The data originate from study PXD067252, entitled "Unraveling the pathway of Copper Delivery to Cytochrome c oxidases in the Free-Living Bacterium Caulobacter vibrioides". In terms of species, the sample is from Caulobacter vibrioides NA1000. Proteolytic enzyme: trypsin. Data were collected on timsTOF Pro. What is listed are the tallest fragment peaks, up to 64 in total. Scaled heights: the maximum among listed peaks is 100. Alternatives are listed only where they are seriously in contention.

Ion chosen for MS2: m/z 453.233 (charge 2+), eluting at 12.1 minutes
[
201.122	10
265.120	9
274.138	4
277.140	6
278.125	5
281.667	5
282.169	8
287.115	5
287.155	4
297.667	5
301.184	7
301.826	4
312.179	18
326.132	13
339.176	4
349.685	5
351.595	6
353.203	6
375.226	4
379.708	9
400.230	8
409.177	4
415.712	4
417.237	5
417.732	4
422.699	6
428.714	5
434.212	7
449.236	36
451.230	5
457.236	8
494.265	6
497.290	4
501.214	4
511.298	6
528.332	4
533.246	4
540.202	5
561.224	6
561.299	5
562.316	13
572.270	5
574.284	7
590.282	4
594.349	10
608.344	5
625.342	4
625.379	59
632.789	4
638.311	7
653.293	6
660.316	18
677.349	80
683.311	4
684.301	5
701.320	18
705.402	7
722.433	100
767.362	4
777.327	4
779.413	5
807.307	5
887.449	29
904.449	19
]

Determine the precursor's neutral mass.
Evaluating 2 × (m/z − 1.00728) gives 904.451 Da.

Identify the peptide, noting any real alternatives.
EVDLHHR (good)

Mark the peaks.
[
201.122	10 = a2
265.120	9 = unknown
274.138	4 = unknown
277.140	6 = unknown
278.125	5 = unknown
281.667	5 = y4++
282.169	8 = unknown
287.115	5 = unknown
287.155	4 = unknown
297.667	5 = unknown
301.184	7 = unknown
301.826	4 = unknown
312.179	18 = y2
326.132	13 = b3-H2O
339.176	4 = y5++
349.685	5 = unknown
351.595	6 = unknown
353.203	6 = unknown
375.226	4 = unknown
379.708	9 = y6-H2O++
400.230	8 = unknown
409.177	4 = unknown
415.712	4 = unknown
417.237	5 = unknown
417.732	4 = unknown
422.699	6 = unknown
428.714	5 = unknown
434.212	7 = unknown
449.236	36 = y3
451.230	5 = unknown
457.236	8 = b4
494.265	6 = unknown
497.290	4 = unknown
501.214	4 = unknown
511.298	6 = unknown
528.332	4 = unknown
533.246	4 = unknown
540.202	5 = unknown
561.224	6 = unknown
561.299	5 = unknown
562.316	13 = y4
572.270	5 = unknown
574.284	7 = unknown
590.282	4 = unknown
594.349	10 = unknown
608.344	5 = unknown
625.342	4 = unknown
625.379	59 = unknown
632.789	4 = unknown
638.311	7 = unknown
653.293	6 = unknown
660.316	18 = y5-NH3
677.349	80 = y5
683.311	4 = unknown
684.301	5 = unknown
701.320	18 = unknown
705.402	7 = unknown
722.433	100 = unknown
767.362	4 = unknown
777.327	4 = unknown
779.413	5 = unknown
807.307	5 = unknown
887.449	29 = unknown
904.449	19 = unknown
]

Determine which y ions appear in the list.
y2, y3, y4 and y5.

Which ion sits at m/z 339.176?
The peak at m/z 339.176 comes from y5++, that is, the last 5 residues (DLHHR), charge 2+.

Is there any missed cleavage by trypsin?
Missed cleavages: none.

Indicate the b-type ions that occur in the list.
b4.